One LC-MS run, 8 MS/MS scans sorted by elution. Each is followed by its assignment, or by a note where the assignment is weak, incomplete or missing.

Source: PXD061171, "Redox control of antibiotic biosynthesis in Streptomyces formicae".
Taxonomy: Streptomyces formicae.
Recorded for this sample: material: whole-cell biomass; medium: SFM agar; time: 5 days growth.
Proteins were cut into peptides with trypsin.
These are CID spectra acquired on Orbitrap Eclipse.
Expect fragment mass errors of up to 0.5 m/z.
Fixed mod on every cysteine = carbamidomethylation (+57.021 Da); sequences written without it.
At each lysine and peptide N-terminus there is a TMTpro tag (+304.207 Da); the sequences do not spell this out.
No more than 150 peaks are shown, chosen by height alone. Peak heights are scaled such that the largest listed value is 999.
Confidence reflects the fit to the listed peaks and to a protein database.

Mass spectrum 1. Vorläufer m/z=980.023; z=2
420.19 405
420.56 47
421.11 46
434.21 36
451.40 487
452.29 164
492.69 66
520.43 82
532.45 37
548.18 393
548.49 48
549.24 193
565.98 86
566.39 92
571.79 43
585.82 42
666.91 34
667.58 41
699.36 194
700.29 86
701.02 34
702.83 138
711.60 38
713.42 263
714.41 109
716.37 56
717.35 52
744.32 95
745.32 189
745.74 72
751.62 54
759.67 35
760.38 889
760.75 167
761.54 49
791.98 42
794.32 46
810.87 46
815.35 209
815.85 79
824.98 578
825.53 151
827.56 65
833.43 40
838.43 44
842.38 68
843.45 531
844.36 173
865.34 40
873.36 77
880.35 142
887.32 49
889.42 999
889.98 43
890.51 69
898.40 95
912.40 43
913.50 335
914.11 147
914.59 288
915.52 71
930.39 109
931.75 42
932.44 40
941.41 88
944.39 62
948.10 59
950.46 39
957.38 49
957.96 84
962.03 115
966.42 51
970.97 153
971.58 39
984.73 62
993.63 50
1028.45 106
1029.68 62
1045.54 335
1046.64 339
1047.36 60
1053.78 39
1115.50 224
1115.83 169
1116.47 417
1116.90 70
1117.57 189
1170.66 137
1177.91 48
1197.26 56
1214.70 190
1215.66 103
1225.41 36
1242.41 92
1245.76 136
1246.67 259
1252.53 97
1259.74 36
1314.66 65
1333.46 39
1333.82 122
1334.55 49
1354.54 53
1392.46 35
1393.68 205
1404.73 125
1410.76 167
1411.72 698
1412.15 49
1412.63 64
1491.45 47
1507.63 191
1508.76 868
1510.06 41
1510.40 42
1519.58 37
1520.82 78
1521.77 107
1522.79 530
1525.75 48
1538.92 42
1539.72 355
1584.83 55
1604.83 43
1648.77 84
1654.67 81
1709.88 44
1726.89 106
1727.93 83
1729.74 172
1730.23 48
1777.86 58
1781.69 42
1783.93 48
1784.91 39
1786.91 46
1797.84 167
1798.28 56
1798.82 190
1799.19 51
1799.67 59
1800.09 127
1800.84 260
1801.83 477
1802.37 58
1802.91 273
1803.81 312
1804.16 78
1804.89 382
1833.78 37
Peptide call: DQPVVSDAEFDK picked at isotope +1, probability 0.99
Elemental formula: C74[13C]14H138N16[15N]4O29 | Calculated monoisotopic mass: 1957.0290 Da | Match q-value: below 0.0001 | Protein match: DNA ligase (ligA, A0A291QFV7) | Neutral mass: 1958.031 Da (M+1 peak)
Fragment annotation:
420.19 → b1
434.21 → y1-NH3
451.40 → y1
452.29 → y1 isotope
548.18 → b2
566.39 → y2
713.42 → y3
714.41 → y3 isotope
716.37 → a4
744.32 → b4
825.53 → b5-H2O
842.38 → y4
843.45 → b5
844.36 → b5 isotope
912.40 → b6-H2O
913.50 → y5
930.39 → b6
1028.45 → y6
1045.54 → b7
1115.50 → y7
1116.47 → b8
1214.70 → y8
1215.66 → y8 isotope
1393.68 → y10-NH3
1410.76 → y10
1507.63 → b11
1520.82 → y11-H2O
1521.77 → y11-NH3

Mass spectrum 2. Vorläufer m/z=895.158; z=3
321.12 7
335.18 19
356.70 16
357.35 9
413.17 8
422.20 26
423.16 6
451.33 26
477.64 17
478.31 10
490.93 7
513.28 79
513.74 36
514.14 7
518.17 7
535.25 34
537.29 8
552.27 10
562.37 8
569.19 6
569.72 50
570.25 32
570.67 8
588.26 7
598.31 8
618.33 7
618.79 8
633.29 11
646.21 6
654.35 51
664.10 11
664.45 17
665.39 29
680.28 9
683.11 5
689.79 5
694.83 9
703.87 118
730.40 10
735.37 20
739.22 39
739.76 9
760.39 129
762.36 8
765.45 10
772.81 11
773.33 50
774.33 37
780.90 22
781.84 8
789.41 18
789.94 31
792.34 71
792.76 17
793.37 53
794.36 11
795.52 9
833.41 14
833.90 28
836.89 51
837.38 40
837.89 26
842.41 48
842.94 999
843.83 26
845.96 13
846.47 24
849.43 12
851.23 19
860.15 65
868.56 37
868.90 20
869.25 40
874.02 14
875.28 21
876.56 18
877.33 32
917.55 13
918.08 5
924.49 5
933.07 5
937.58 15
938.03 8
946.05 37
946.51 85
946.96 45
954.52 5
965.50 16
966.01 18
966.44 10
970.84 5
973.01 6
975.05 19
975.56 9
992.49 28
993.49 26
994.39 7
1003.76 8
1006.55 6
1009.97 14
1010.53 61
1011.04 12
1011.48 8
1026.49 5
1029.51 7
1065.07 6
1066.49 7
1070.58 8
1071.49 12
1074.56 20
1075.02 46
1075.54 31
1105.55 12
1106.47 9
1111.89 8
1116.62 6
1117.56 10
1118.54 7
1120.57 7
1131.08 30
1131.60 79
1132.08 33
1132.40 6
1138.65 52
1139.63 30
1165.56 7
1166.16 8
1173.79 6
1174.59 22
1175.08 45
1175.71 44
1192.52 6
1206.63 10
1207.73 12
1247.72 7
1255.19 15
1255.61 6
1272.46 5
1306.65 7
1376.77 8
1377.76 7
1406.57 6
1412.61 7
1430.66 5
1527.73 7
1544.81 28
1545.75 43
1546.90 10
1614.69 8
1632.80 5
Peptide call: GHAAAIEALPAGLTLVTGAELSCR picked at isotope +1, probability 0.99
Elemental formula: C110[13C]7H197N31[15N]2O36S | Calculated monoisotopic mass: 2681.4495 Da | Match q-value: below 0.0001 | Protein match: Putative metal-dependent phosphoesterases (PHP family) (KY5_5268, A0A291QFJ5) | Neutral mass: 2682.452 Da (M+1 peak)
Fragment annotation:
422.20 → y3
423.16 → y3 isotope
513.28 → b8^2
535.25 → y4
570.25 → b3
739.22 → b13^2
792.34 → y7
946.51 → b17^2
992.49 → y9
1074.56 → b20^2
1131.08 → b21^2
1138.65 → b9
1139.63 → b9 isotope
1174.59 → b22^2
1544.81 → y15

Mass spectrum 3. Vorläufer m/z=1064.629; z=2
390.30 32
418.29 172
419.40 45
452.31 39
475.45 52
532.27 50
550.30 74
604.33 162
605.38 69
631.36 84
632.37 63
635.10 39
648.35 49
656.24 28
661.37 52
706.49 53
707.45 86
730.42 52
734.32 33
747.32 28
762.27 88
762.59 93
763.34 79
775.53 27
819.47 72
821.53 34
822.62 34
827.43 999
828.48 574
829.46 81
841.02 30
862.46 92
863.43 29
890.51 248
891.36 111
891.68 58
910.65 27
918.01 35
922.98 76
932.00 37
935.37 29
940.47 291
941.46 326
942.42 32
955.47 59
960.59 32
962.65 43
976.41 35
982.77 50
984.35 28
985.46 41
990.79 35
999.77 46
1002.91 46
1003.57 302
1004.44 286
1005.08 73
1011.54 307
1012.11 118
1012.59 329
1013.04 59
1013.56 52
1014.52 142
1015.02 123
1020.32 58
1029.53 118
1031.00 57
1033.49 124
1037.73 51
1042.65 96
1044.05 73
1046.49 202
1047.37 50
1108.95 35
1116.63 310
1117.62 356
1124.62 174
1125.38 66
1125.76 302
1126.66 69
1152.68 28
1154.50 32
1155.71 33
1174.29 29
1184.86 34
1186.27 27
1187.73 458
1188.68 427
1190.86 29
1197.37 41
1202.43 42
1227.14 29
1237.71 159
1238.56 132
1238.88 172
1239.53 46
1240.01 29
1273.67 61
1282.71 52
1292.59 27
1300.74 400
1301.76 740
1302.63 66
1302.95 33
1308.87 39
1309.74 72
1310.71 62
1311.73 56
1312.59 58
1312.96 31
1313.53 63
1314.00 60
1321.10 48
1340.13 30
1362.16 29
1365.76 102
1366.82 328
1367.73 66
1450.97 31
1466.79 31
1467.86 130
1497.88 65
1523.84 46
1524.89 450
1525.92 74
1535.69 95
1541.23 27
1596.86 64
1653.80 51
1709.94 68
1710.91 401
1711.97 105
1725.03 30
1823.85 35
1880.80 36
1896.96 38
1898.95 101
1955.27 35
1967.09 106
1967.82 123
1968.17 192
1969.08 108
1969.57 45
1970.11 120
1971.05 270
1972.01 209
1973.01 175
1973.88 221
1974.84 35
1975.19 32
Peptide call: LGEGTGALLALPVVQSAAR picked at isotope +1, probability 0.99
Elemental formula: C88[13C]7H164N24[15N]2O28 | Calculated monoisotopic mass: 2126.2384 Da | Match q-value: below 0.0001 | Protein match: Nicotinate-nucleotide--dimethylbenzimidazole phosphoribosyltransferase (cobT, A0A291Q4C2) | Neutral mass: 2127.243 Da (M+1 peak)
Fragment annotation:
390.30 → a1
418.29 → b1
419.40 → b1 isotope
532.27 → y5
604.33 → b3
605.38 → b3 isotope
631.36 → y6
661.37 → b4
730.42 → y7
762.27 → b5 or y16^2
819.47 → b6
827.43 → y8
828.48 → y8 isotope
862.46 → a7
890.51 → b7
891.36 → b7 isotope
940.47 → y9
985.46 → b8-H2O
1003.57 → b8
1011.54 → y10
1116.63 → b9
1124.62 → y11
1187.73 → b10
1188.68 → b10 isotope
1237.71 → y12
1238.56 → y12 isotope
1282.71 → b11-H2O
1300.74 → b11
1308.87 → y13
1365.76 → y14
1466.79 → y15
1523.84 → y16
1709.94 → y18

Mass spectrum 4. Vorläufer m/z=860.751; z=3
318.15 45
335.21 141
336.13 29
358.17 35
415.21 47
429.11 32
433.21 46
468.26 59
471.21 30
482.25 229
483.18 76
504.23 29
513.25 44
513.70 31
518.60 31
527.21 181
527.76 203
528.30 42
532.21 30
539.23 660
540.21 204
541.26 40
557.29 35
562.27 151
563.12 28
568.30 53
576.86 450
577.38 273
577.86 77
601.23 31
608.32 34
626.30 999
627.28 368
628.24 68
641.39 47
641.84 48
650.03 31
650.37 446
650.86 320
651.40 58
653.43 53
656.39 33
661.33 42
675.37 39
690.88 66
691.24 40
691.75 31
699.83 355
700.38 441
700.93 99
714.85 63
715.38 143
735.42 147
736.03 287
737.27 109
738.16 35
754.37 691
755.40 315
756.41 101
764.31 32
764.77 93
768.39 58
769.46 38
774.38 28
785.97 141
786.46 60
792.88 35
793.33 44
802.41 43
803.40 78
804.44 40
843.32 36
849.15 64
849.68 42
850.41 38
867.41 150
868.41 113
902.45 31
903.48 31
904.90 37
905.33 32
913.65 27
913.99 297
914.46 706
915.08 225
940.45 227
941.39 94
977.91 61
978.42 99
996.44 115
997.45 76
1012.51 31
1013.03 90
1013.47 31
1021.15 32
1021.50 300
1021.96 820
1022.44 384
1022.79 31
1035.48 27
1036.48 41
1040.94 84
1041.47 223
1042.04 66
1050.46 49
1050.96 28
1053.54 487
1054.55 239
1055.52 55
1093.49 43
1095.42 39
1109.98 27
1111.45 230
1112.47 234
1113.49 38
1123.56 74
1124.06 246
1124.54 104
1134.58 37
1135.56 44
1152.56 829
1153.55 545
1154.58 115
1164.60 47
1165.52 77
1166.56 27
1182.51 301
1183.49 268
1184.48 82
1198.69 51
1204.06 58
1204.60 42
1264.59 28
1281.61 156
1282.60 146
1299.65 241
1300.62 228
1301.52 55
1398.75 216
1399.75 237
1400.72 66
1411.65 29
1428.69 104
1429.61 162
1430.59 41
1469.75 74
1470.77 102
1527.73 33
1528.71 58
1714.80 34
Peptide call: YANDN(deam)GIVFVADEIQSGFCR, probability 0.95
Elemental formula: C107[13C]7H171N27[15N]2O37S | Calculated monoisotopic mass: 2579.2287 Da | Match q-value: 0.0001 | Protein match: 4-aminobutyrate aminotransferase (KY5_5831c, A0A291QGL1) | Neutral mass: 2579.231 Da
Fragment annotation:
318.15 → y2-NH3
335.21 → y2
468.26 → b1
482.25 → y3
483.18 → y3 isotope
527.21 → b7^2
539.23 → y4
540.21 → y4 isotope
576.86 → b8^2
626.30 → y5
627.28 → y5 isotope
641.39 → y11^2
650.37 → b9^2
653.43 → b3
699.83 → b10^2
714.85 → y12^2
735.42 → b11^2
754.37 → y6
755.40 → y6 isotope
764.77 → y13^2
768.39 → b4
792.88 → b12^2
850.41 → y7-NH3
867.41 → y7
914.46 → b14^2
940.45 → b6
941.39 → b6 isotope
978.42 → y8-H2O or b15^2
996.44 → y8
997.45 → y8 isotope
1021.50 → y18^2 or b16^2
1035.48 → b7-H2O
1036.48 → b7-NH3
1040.94 → b17-H2O^2
1053.54 → b7
1054.55 → b7 isotope
1093.49 → y9-H2O
1111.45 → y9
1123.56 → b18^2
1124.54 → a8
1134.58 → b8-H2O
1135.56 → b8-NH3
1152.56 → b8
1153.55 → b8 isotope
1182.51 → y10
1183.49 → y10 isotope
1281.61 → y11
1299.65 → b9
1300.62 → b9 isotope
1398.75 → b10
1399.75 → b10 isotope
1428.69 → y12
1469.75 → b11
1527.73 → y13

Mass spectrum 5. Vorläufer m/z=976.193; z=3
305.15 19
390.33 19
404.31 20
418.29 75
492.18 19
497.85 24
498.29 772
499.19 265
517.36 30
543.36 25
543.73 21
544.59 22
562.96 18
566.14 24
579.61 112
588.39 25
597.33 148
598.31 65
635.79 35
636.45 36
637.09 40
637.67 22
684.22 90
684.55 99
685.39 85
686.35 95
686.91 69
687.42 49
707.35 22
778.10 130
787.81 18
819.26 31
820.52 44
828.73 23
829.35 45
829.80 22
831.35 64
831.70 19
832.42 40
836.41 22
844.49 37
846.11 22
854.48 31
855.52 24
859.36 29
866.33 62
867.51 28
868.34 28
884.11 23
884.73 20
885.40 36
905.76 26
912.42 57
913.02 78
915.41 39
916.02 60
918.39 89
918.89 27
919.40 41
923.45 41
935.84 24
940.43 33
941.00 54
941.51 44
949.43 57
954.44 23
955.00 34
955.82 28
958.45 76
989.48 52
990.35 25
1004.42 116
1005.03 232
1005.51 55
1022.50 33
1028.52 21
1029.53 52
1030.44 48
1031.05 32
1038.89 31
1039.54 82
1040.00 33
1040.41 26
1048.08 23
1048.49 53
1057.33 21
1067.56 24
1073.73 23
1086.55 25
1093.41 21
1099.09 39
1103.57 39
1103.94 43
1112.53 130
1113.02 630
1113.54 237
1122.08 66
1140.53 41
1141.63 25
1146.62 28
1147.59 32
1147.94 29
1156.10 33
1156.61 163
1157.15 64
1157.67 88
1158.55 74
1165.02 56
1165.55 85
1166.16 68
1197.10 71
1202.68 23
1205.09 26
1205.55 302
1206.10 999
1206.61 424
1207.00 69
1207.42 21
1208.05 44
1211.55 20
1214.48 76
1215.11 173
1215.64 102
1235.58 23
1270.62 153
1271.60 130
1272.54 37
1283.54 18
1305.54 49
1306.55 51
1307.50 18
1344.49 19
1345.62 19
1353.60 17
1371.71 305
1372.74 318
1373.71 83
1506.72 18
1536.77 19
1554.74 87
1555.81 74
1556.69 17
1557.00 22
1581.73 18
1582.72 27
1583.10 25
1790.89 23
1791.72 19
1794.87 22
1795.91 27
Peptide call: IVADYYGALTPIN(deam)QLASFSVPEPR, probability 0.60 / IVADYYGALTPINQ(deam)LASFSVPEPR, probability 0.25
Protein match: Ribosome-recycling factor (frr, A0A291QH91) | Neutral mass: 2925.557 Da
Fragment annotation for the first candidate:
418.29 → b1
498.29 → y4
499.19 → y4 isotope
517.36 → b2
588.39 → b3
597.33 → y5
598.31 → y5 isotope
684.55 → y6
686.35 → b10^2 or b4-NH3
778.10 → y14^2
831.35 → y7
866.33 → b5
867.51 → b5 isotope
918.39 → y8
989.48 → y9
990.35 → y9 isotope
1005.03 → b16^2
1029.53 → b6
1031.05 → y19^2
1039.54 → b17-H2O^2
1086.55 → b7
1112.53 → y20^2
1113.54 → b18-H2O^2 or b18-NH3^2
1156.61 → b19-H2O^2
1165.55 → b19^2
1205.55 → y22^2
1206.61 → b20-H2O^2
1215.11 → b20^2
1270.62 → b9
1271.60 → b9 isotope
1345.62 → y12
1371.71 → b10
1372.74 → b10 isotope

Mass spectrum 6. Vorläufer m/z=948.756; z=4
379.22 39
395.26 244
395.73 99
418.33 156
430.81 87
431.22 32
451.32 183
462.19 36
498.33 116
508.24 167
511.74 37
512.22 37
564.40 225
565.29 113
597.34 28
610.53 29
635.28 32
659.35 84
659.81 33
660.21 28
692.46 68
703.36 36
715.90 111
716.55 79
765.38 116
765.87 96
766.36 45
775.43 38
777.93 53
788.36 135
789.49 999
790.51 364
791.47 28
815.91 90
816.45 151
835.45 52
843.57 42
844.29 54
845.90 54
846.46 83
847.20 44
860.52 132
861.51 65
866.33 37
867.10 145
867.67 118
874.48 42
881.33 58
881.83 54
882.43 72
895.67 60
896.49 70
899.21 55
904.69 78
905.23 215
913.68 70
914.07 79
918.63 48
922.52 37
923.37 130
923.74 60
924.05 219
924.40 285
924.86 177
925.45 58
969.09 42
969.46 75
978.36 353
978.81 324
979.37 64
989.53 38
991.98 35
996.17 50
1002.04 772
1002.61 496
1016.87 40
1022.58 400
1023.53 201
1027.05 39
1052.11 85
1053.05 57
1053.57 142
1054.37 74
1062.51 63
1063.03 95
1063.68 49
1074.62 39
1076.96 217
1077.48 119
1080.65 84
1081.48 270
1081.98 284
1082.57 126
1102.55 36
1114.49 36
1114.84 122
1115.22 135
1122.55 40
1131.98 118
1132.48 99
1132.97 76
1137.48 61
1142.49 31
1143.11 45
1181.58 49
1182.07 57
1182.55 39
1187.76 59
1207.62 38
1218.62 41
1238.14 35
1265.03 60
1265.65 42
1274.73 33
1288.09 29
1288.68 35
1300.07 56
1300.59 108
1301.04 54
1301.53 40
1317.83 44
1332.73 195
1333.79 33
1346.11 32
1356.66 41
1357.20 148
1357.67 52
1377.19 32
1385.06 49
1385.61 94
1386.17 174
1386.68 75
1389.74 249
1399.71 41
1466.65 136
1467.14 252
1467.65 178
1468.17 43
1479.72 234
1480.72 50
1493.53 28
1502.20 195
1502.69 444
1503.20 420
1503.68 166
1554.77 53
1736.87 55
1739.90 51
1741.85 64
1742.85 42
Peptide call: VVAEYGVPVVLVTGDDLACEDALGYAPGALK and a sodium ion in place of a proton (+21.982 Da), position not fixed by the fragments, probability 0.90
Protein match: Putative transport associated protein (KY5_6823, A0A291QJE6) | Neutral mass: 3790.995 Da
Fragment annotation:
395.26 → y5^2
430.81 → y6^2
451.32 → y1
564.40 → y2
565.29 → y2 isotope
692.46 → y4
703.36 → b4
789.49 → y5
790.51 → y5 isotope
843.57 → y6-NH3
860.52 → y6
861.51 → y6 isotope
923.37 → b6
1022.58 → b7
1080.65 → y8
1081.98 → y18^2
1132.48 → y19^2
1181.58 → y20^2
1218.62 → b9
1238.14 → y21^2
1300.59 → b22^2
1317.83 → b10
1356.66 → b23^2
1386.17 → y24^2
1467.14 → b25^2
1502.69 → b26^2

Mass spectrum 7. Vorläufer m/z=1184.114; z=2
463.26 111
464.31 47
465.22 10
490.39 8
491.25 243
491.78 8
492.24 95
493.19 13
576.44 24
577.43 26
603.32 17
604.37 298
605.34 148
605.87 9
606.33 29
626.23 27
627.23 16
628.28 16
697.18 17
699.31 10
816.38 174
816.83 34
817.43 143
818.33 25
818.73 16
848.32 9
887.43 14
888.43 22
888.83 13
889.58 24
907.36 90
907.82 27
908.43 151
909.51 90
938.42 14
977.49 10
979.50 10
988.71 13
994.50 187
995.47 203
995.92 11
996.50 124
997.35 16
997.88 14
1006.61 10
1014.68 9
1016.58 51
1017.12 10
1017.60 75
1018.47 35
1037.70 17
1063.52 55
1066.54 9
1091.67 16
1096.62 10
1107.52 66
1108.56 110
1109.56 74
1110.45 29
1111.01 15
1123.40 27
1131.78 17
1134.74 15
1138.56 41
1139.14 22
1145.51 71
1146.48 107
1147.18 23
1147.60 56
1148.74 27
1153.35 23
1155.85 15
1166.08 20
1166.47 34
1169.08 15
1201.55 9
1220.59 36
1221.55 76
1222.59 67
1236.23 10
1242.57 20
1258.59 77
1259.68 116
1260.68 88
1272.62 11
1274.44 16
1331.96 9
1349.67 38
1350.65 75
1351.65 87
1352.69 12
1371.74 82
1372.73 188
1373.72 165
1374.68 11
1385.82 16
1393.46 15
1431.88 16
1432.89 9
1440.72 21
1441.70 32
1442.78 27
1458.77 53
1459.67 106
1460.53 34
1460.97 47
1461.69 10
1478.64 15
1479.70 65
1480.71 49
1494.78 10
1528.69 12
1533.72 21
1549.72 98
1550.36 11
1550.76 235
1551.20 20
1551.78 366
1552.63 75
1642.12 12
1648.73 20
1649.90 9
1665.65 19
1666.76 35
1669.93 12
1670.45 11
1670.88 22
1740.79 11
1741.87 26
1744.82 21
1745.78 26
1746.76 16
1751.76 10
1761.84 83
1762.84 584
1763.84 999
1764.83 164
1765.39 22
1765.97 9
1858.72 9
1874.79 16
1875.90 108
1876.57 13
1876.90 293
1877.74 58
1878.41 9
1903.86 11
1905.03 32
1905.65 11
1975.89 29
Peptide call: WLPDAEEIISPLAYACGR picked at isotope +2, probability 0.90 / WLPDAEELISPLAYACGR picked at isotope +2, probability 0.05
Elemental formula: C101[13C]7H166N24[15N]2O31S | Calculated monoisotopic mass: 2364.2109 Da | Neutral mass: 2366.213 Da (M+2 peak)
Fragment annotation for the first candidate:
463.26 → a1 or y4
491.25 → b1
576.44 → a2
604.37 → b2
605.34 → b2 isotope
626.23 → y5
816.38 → b4
907.36 → y8
994.50 → y9
1016.58 → b6
1107.52 → y10
1145.51 → b7
1220.59 → y11
1258.59 → b8
1349.67 → y12
1371.74 → b9
1440.72 → b10-H2O
1458.77 → b10
1549.72 → y14
1744.82 → y16-NH3
1745.78 → y16-NH3 isotope
1761.84 → y16

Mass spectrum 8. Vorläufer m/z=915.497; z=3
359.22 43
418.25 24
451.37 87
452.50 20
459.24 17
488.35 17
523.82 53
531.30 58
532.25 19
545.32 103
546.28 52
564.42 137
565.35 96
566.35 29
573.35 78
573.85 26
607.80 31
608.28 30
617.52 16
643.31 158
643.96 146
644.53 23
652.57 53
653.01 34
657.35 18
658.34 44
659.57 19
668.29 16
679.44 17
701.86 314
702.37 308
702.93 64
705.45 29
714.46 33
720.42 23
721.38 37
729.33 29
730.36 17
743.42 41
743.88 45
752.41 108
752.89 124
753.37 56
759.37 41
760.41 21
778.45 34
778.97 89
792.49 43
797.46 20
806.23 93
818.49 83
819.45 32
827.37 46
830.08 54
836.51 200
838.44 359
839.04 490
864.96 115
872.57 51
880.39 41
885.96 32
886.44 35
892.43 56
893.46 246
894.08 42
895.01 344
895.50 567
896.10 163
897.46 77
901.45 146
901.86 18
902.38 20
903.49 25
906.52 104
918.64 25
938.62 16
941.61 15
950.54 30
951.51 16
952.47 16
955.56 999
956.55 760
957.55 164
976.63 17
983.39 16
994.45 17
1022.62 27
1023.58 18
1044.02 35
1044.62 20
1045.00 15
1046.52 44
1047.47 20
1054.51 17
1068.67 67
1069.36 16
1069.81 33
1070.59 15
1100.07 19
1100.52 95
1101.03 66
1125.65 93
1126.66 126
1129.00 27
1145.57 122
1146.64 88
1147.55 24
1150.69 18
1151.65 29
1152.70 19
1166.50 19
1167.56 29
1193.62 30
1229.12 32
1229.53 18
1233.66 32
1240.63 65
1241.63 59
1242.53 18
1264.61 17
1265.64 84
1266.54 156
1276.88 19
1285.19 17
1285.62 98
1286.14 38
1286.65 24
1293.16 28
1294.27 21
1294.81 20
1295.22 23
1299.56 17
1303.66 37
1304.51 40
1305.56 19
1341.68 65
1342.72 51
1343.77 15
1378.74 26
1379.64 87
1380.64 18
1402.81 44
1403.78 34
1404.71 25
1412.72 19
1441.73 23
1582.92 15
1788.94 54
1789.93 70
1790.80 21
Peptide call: VGDELVEVSAVTDGLPEALGEALR picked at isotope +1, probability 0.99
Elemental formula: C113[13C]7H200N28[15N]2O42 | Calculated monoisotopic mass: 2742.4612 Da | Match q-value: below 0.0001 | Protein match: Cation-transporting P-type ATPase B (KY5_0615c, A0A291Q289) | Neutral mass: 2743.469 Da (M+1 peak)
Fragment annotation:
359.22 → y3
545.32 → y5
658.34 → y6
701.86 → b11^2
705.45 → b4
729.33 → y7
730.36 → y7 isotope
752.89 → b12^2
818.49 → b5
819.45 → b5 isotope
838.44 → b14^2
895.01 → b15^2
955.56 → y9
956.55 → y9 isotope
1046.52 → b7
1047.47 → b7 isotope
1068.67 → y10
1100.52 → b19^2
1125.65 → y11
1145.57 → b8
1146.64 → b8 isotope
1240.63 → y12
1241.63 → y12 isotope
1285.62 → b10-H2O or b23^2
1303.66 → b10
1341.68 → y13
1342.72 → y13 isotope
1402.81 → b11
1403.78 → b11 isotope
1788.94 → b15
1789.93 → b15 isotope